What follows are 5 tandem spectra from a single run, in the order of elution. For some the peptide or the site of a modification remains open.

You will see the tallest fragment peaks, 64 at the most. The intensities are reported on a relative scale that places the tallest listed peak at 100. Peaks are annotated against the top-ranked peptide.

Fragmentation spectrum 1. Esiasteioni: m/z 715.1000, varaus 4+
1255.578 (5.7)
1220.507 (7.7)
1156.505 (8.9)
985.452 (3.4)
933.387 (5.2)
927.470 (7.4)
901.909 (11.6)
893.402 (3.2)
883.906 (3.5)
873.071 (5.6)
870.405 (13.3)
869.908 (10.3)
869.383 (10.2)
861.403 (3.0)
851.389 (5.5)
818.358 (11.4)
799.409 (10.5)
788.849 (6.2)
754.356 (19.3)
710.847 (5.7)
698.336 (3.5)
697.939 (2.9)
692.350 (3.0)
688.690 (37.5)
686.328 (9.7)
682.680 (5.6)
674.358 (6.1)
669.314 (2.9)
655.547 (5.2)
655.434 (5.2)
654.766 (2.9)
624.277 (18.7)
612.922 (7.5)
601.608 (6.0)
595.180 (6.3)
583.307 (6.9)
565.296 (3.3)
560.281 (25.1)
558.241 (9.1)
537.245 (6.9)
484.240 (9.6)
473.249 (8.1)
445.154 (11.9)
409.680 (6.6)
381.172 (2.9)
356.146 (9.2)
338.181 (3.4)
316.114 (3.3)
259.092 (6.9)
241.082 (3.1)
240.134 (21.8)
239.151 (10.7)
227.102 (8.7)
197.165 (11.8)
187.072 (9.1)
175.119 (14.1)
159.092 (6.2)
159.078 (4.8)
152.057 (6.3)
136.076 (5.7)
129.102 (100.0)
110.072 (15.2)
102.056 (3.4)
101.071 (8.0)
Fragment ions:
175.119  y_1 +R
537.245  y_5
624.277  y_6 +S
381.172  y_7++ +H
818.358  y_8 +G
409.680  y_8++
933.387  y_9 +D
1220.507  y_11 +TW
901.909  y_16++
601.608  y_16+++
686.328  b_6
799.409  b_7 +I
927.470  b_8 +Q
473.249  y_5-CH4SO
560.281  y_6-CH4SO
754.356  y_8-CH4SO
869.383  y_9-CH4SO
1156.505  y_11-CH4SO
1255.578  y_12-CH4SO
869.908  y_16-CH4SO++
893.402  y_16-NH3++
669.314  b_6-NH3
710.847  p-NH3++++
316.114  internal-GEE
356.146  internal-PEE
445.154  internal-GEEE
484.240  internal-KPEE
583.307  internal-PEEKV
101.071  Imm-Q
102.056  Imm-E
110.072  Imm-H
159.092  Imm-W
870.405  y_16-CH4SO++ 13C
Leading candidate: KIGEEEIQKPEEKVTWDGHSGSM[+15.9949]AR
Estimated confidence: very strong
Close rivals: none in contention
Modifications: oxidation on M23
Explained intensity: 49%
Source protein: Splicing factor 3A subunit 1 (SF3A1, Q15459)
Observed mass: 2856.371 Da

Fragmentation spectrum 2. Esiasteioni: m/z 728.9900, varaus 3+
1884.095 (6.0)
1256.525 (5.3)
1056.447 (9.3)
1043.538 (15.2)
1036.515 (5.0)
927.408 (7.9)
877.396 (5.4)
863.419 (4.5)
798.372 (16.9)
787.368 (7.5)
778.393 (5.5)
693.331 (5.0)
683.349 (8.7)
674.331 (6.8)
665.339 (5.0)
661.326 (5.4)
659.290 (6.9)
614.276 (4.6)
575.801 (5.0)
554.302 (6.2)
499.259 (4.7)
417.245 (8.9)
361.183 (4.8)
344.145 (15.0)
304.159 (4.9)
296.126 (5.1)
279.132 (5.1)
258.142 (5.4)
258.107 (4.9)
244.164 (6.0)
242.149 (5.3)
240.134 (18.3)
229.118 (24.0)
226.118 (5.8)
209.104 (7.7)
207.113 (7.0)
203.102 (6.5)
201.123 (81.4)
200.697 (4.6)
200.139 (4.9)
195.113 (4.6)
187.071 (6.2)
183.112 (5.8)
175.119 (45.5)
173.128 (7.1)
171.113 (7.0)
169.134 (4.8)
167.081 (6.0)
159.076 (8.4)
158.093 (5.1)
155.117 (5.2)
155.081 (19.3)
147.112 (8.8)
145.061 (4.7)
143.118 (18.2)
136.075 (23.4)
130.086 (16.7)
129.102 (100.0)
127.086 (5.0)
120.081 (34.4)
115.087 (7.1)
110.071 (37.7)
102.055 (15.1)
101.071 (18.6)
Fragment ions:
175.119  y_1 +R
304.159  y_2 +E
417.245  y_3 +L
554.302  y_4 +H
683.349  y_5 +E
798.372  y_6 +D
927.408  y_7 +E
1056.447  y_8 +E
1256.525  y_10 +AE
229.118  b_2 +DL
344.145  b_3 +D
158.093  y_1-NH3
665.339  y_5-H2O
877.396  y_14-NH3++
201.123  a_2
101.071  Imm-Q
102.055  Imm-E
110.071  Imm-H
Leading candidate: DLDAQEKQ[+0.9840]AEEEDEHLER
Estimated confidence: weak
Close rivals: DLDAQ[+0.9840]EKQAEEEDEHLER, weak
These differ only in where the modification sits.
Source protein: EH domain-binding protein 1 (EHBP1, Q8NDI1)
Observed mass: 2183.948 Da

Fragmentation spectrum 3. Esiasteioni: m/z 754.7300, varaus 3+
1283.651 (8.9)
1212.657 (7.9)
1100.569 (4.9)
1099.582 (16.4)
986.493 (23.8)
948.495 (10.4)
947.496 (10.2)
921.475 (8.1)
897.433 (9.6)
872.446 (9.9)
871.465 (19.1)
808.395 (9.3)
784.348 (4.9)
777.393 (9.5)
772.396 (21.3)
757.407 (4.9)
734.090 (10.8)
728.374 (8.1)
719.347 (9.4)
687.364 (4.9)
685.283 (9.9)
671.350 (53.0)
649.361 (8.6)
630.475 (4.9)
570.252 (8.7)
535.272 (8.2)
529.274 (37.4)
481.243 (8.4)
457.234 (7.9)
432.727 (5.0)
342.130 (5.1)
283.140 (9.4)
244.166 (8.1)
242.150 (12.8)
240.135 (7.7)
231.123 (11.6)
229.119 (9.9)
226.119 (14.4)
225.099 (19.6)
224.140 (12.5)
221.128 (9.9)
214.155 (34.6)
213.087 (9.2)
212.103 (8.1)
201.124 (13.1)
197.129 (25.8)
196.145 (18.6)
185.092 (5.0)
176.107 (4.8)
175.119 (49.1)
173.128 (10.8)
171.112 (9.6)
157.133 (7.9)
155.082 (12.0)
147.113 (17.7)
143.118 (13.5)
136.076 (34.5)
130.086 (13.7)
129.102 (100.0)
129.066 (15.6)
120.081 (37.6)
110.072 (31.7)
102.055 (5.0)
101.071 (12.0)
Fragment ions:
175.119  y_1 +R
671.350  y_6
772.396  y_7 +T
871.465  y_8 +V
986.493  y_9 +D
1099.582  y_10 +L
1212.657  y_11 +L
242.150  b_2 +QI
224.140  b_2-H2O
481.243  b_8-H2O++
687.364  b_12-H2O++
101.071  a_1
214.155  a_2
283.140  internal-PNA
110.072  Imm-H
Leading candidate: QIIDQ[+0.9840]DKHALLDVTPNAVDR
Estimated confidence: moderate
Close rivals: QIIDQDKHALLDVTPNAVDR as its M+1 isotope, very weak
A deamidated peptide is hard to tell from a heavier isotope of the unmodified one.
Source protein: Tight junction protein 1 (TJP1, Q07157)
Observed mass: 2261.168 Da

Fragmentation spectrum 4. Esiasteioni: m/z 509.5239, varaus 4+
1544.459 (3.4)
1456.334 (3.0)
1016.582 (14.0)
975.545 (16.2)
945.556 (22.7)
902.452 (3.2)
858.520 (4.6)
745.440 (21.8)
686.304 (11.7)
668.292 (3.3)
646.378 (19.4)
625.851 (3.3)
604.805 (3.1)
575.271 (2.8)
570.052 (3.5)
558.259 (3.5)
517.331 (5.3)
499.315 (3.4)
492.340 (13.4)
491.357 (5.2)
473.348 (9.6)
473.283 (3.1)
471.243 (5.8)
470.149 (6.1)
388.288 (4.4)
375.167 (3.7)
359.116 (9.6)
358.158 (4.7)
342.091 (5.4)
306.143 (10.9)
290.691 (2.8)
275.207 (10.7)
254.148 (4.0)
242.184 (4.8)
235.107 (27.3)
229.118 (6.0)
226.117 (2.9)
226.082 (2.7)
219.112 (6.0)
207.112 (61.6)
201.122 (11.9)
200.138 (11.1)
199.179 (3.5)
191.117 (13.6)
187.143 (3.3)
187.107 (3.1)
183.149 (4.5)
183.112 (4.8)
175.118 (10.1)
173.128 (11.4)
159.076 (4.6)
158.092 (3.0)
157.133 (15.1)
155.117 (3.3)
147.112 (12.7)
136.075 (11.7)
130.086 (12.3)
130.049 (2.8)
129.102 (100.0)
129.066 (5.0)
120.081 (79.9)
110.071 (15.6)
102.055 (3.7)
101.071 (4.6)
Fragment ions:
147.112  y_1 +K
275.207  y_2 +K
388.288  y_3 +L
517.331  y_4 +E
646.378  y_5 +E
745.440  y_6 +V
858.520  y_7 +L
945.556  y_8 +S
473.283  y_8++
1016.582  y_9 +A
625.851  y_11++ +SF
200.138  b_2 +AK
686.304  b_6
129.102  y_1-H2O
130.086  y_1-NH3
499.315  y_4-H2O
183.112  b_2-NH3
668.292  b_6-H2O
306.143  internal-SFA
358.158  internal-VEE
359.116  internal-QN[+0.9840]D
471.243  internal-LVEE
101.071  Imm-Q
102.055  Imm-E
120.081  Imm-F
Leading candidate: AKQN[+0.9840]DQVSFASLVEELKK
Estimated confidence: weak
Close rivals: AKQ[+0.9840]NDQVSFASLVEELKK, very weak; AKQNDQ[+0.9840]VSFASLVEELKK, very weak
These differ only in where the modification sits.
Source protein: Kinectin (KTN1, Q86UP2)
Observed mass: 2034.066 Da

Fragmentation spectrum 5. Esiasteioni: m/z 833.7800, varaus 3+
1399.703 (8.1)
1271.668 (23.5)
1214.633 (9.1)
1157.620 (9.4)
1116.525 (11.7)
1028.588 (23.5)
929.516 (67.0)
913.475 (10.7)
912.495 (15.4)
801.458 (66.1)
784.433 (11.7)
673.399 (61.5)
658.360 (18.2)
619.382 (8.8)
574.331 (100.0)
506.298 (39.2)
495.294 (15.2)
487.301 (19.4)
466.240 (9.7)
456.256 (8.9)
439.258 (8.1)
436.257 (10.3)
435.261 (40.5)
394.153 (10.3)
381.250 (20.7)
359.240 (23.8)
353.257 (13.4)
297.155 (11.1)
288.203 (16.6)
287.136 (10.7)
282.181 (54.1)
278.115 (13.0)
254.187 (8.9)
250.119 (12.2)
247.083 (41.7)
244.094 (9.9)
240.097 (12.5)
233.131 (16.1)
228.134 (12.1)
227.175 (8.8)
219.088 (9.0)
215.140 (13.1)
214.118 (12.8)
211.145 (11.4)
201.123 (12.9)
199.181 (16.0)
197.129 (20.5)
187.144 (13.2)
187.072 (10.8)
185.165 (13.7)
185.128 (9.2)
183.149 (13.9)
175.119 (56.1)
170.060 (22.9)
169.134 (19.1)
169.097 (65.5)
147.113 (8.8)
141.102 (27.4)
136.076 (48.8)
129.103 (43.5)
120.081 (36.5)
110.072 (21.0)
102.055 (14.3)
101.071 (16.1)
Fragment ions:
175.119  y_1 +R
288.203  y_2 +I
359.240  y_3 +A
487.301  y_4 +Q
574.331  y_5 +S
673.399  y_6 +V
801.458  y_7 +Q
929.516  y_8 +Q
1028.588  y_9 +V
1157.620  y_10 +E
1271.668  y_12 +GG
784.433  y_7-NH3
912.495  y_8-NH3
456.256  y_8-H2O++
435.261  b_4-H2O
506.298  b_5-H2O
619.382  b_6-H2O
102.055  a_1
215.140  a_2
141.102  internal-PA-CO
169.097  internal-PA
183.149  internal-IP-CO
185.128  internal-AL
187.072  internal-GE
199.181  internal-LI-CO
211.145  internal-IP
214.118  internal-VN
227.175  internal-LI
228.134  internal-VQ
244.094  internal-GGE
250.119  internal-NY-CO
278.115  internal-NY
282.181  internal-IPA
287.136  internal-SQA
381.250  internal-PALV
495.294  internal-PALVN
658.360  internal-PALVNY
101.071  Imm-Q
136.076  Imm-Y
Leading candidate: Q[+0.9840]LIPALVNYSQGGEVQQVSQAIR
Estimated confidence: weak
Close rivals: QLIPALVN[+0.9840]YSQGGEVQQVSQAIR, very weak; QLIPALVNYSQ[+0.9840]GGEVQQVSQAIR, very weak; QLIPALVNYSQGGEVQQVSQAIR as its M+1 isotope, very weak
Source protein: Vacuolar protein sorting-associated protein 18 homolog (VPS18, Q9P253)
Observed mass: 2498.318 Da

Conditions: Taxonomy: Homo sapiens. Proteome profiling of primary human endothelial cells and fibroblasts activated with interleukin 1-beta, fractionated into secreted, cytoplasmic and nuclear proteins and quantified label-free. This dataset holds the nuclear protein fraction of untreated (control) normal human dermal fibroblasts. Recorded for this sample: material: primary fibroblasts; treatment: untreated control; extract: nuclear protein fraction; method: LC-MS/MS Q Exactive, data-dependent, label-free. Protein digestion was performed with trypsin. Fragmented using HCD.